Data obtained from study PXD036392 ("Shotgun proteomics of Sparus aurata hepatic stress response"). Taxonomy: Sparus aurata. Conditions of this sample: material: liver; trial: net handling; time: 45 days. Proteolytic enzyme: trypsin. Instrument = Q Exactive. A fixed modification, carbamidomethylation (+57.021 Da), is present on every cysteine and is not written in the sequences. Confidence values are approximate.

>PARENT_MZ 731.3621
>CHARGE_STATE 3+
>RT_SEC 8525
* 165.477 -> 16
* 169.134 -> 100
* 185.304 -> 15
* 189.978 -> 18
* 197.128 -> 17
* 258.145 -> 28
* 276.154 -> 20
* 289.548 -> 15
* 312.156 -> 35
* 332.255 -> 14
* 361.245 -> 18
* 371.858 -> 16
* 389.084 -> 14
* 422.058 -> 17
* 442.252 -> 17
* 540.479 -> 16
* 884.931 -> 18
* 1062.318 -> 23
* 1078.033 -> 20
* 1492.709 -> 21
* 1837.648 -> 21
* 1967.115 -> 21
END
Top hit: no reliable match